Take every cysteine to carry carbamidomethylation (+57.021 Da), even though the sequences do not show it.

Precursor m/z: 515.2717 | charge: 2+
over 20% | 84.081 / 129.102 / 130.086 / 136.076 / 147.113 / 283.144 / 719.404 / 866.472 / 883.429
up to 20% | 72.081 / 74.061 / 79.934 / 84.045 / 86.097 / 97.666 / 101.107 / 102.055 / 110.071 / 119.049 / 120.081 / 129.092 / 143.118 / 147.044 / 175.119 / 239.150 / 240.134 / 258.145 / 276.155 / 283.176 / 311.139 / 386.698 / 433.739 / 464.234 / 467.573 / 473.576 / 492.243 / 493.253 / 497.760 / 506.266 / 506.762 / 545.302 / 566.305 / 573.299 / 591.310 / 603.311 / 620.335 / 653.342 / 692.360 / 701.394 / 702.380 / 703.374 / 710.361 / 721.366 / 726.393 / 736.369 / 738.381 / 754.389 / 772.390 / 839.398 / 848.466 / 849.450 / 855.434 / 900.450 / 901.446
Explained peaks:
y1: 147.113
y2: 276.155
y4: 464.234
y5: 620.335
y6: 719.404
y7: 866.472
y7++: 433.739
b2: 311.139
b4: 566.305
b5: 653.342
b6: 754.389
b7: 883.429
y1-H2O: 129.102
y1-NH3: 130.086
y2-H2O: 258.145
y5-NH3: 603.311
y6-H2O: 701.394
y6-NH3: 702.380
y7-H2O: 848.466
y7-NH3: 849.450
a2: 283.144
a6: 726.393
a7: 855.434
parent-H2O++: 506.266
parent-NH3++: 506.762
V immonium: 72.081
T immonium: 74.061
E-H2O immonium: 84.045
K-NH3 immonium: 84.081
K immonium: 101.107
E immonium: 102.055
F immonium: 120.081
Y immonium: 136.076
Candidate peptides:
1. YFVRSTEK 0.99
Theoretical neutral mass: 1028.5291 Da
Error: -0.2 ppm
Share of listed intensity explained: 85%
Backbone bonds with an ion: 7 of 7
Residues the ladder does not order: none

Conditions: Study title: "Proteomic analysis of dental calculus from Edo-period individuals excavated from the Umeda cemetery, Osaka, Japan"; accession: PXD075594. Experimental condition: organism: Homo sapiens; material: dental calculus (archaeological). The enzyme used for digestion was trypsin. How were the spectra acquired? On Q Exactive Plus, using HCD.